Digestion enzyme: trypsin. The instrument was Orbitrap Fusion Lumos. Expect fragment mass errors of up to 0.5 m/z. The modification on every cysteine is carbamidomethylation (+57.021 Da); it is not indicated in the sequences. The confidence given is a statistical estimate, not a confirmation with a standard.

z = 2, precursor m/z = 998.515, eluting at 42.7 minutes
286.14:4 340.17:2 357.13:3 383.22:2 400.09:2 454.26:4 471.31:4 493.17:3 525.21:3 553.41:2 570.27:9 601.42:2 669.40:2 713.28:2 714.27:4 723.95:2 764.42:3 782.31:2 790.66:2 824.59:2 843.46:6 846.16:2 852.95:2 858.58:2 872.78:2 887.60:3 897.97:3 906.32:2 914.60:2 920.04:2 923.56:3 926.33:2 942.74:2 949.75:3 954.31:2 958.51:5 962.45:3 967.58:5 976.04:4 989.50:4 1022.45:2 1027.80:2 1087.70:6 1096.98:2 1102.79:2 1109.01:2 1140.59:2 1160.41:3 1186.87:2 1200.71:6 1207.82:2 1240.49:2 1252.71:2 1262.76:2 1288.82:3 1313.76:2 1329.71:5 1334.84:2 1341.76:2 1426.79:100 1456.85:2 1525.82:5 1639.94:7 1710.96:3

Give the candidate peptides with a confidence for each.
DAVANVPEIEDEIELAIR
Certainty: 99%

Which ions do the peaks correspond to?
y12 at 1426.79 | b6 at 570.27 | y14 at 1639.94 | y10 at 1200.71 | y9 at 1087.70 | y7 at 843.46 | y8 at 958.51 | y13 at 1525.82 | y11 at 1329.71 | b5 at 471.31 | b3 at 286.14 | precursor-H2O++ at 989.50 | b4 at 357.13 | y15 at 1710.96 | b6-NH3 at 553.41 | y5 at 601.42